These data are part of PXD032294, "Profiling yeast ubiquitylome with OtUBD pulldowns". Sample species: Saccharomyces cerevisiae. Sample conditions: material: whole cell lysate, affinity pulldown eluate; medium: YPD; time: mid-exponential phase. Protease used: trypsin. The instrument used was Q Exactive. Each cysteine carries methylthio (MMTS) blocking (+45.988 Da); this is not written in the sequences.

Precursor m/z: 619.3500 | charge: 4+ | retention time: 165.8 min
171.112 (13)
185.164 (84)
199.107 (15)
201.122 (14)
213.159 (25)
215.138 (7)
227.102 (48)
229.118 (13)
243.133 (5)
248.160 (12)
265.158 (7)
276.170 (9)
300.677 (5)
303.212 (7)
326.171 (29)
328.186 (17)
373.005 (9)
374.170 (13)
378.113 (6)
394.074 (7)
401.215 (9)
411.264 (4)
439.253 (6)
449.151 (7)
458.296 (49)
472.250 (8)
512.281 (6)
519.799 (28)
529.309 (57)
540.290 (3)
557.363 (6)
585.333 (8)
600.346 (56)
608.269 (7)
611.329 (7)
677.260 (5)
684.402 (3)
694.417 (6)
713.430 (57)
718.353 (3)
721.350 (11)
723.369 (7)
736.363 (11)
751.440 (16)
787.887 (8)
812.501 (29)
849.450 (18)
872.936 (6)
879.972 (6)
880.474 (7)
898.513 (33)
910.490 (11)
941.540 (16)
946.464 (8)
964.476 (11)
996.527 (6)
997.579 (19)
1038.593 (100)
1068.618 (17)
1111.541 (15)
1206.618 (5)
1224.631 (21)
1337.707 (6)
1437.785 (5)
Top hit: VLDLFKPFESFLPEVIAPERK 0.99
Modified residues: none
Theoretical neutral mass: 2473.3621 Da
Precursor error: +3.6 ppm
Intensity explained: 63%
Cleavages seen: 10 of 20
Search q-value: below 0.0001
From protein: Protein transport protein SEC61 (SEC61, P32915)
Residues: 6-26
Species: Saccharomyces cerevisiae
Precursor neutral mass: 2473.371 Da
Residues the ladder does not order: V1-L2, L4-K6, P7-L12, P18-E19, R20-K21
What each peak is:
303.21  y2 +RK
529.31  y4 +PE
265.16  y4^2
600.35  y5 +A
300.68  y5^2
713.43  y6 +I
812.50  y7 +V
941.54  y8 +E
1038.59  y9 +P
519.80  y9^2
879.97  y15^2
213.16  b2 +VL
328.19  b3 +D
512.28  y4-NH3
185.16  a2
199.11  internal PE-CO
201.12  internal LD-CO
227.10  internal PE
229.12  internal LD
276.17  internal FK
326.17  internal PEV
374.17  internal PFE
439.25  internal LPEV
608.27  internal PFESF
721.35  internal PFESFL
880.47  y15^2 isotope
Probable co-eluting peptide: LGLEDCLAVFGHVPITK (3+, m/z 619.99): b2 171.11, y2 248.16, y4 458.30, y5 557.36, b6 677.26, y7 751.44, y8 898.51, y9 997.58, y10 1068.62